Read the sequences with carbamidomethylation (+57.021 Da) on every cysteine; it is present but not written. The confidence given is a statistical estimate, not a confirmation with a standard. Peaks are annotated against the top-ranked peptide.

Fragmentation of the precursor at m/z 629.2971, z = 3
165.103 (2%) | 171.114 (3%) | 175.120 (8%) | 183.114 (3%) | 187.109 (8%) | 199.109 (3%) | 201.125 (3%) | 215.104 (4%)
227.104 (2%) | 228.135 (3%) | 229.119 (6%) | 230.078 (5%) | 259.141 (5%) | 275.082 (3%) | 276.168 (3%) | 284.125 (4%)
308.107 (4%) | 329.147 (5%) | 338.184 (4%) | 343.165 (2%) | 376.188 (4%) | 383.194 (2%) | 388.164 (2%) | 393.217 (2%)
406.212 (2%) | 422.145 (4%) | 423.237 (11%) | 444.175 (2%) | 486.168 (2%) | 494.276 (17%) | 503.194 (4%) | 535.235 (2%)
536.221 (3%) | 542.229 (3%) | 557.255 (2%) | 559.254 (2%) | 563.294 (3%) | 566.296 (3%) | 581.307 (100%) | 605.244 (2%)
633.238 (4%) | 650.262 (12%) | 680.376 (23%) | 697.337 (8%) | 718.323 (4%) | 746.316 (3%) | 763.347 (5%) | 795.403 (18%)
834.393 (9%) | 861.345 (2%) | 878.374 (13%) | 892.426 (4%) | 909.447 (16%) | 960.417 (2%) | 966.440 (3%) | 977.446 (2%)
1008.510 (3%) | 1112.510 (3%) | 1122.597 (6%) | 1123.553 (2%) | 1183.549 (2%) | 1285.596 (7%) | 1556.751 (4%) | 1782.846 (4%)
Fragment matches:
175.120,y1+
187.109,int. VS
201.125,a2+
215.104,int. DV
228.135,int. NL
229.119,b2+
230.078,int. ND
259.141,y2-NH3+
275.082,int. CN
276.168,y2+
308.107,int. FC
329.147,int. DVN
343.165,int. NLD
376.188,b3+
388.164,int. CNL
406.212,y3-NH3+
422.145,int. FCN
423.237,y3+
444.175,int. DVND
494.276,y4+
503.194,int. CNLD
535.235,int. FCNL
536.221,b4+
563.294,y5-H2O+
581.307,y5+
633.238,b5-NH3+
650.262,b5+
680.376,y6+
746.316,b6-NH3+
763.347,b6+
795.403,y7+
861.345,b7-NH3+
878.374,b7+
892.426,y8-NH3+
909.447,y8+
960.417,b8-NH3+
977.446,b8+
1008.510,y9+
1123.553,y10+
Proposed sequence: LDFCNLDVNDVSAFTR 0.99
Modifications: only the fixed ones
Formula: C81H124N22O28S
Calculated monoisotopic mass: 1884.8676 Da
Precursor error: +1.0 ppm
Matched intensity: 78%
Cleavages seen: 14 of 15
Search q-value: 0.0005
Precursor neutral mass: 1884.869 Da

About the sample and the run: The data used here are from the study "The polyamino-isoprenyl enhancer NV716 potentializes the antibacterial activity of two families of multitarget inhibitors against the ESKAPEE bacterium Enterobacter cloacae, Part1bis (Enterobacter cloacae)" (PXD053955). Material from Enterobacter cloacae was analysed. Proteins were proteolysed with trypsin. The instrument used was Q Exactive Plus. Multiply charged fragments may be listed at their singly charged m/z, since the data were charge-deconvoluted.